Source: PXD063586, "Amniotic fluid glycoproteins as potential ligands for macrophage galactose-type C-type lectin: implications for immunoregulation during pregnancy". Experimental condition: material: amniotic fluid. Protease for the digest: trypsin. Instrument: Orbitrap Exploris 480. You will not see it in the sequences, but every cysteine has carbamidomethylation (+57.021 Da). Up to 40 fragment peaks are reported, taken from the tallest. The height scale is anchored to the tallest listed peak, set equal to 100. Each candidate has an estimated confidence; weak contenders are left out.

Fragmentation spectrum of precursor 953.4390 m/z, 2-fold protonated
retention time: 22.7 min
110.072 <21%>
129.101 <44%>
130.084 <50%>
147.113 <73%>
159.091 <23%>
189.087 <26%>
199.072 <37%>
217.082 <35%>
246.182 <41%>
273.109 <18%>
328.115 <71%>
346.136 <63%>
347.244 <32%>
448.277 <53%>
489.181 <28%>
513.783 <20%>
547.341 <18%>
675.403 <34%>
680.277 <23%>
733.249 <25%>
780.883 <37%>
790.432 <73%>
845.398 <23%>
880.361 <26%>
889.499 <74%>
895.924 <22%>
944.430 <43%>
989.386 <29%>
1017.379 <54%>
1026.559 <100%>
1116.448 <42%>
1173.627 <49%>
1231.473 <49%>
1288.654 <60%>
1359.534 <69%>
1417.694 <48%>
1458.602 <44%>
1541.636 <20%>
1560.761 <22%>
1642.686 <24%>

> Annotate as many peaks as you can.
1026.56 -> y9, 889.50 -> y8, 790.43 -> y7, 147.11 -> y1, 328.12 -> b3-18, 1359.53 -> b11, 1288.65 -> y11, 1017.38 -> b8, 448.28 -> y4, 130.08 -> y1-17, 1173.63 -> y10, 1231.47 -> b10, 1417.69 -> y12, 1458.60 -> b12, 129.10 -> y1-18, 944.43 -> p-18^2, 1116.45 -> b9, 246.18 -> y2, 199.07 -> b2-18, 780.88 -> y13^2, 217.08 -> b2, 675.40 -> y6, 989.39 -> a8, 489.18 -> b4, 189.09 -> a2, 733.25 -> b6, 1642.69 -> b14-18, 680.28 -> b11^2, 845.40 -> y14^2, 1560.76 -> y13, 895.92 -> y15^2, 110.07 -> Imm-H, 1541.64 -> b13-18, 513.78 -> y9^2, 273.11 -> int EE(me), 547.34 -> y5

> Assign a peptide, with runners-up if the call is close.
DTEE(me)EDFHVDQVTTVK (high)

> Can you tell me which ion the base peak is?
The annotation at m/z 1026.559 is y9, which stands for the last 9 residues (HVDQVTTVK), charge 1+.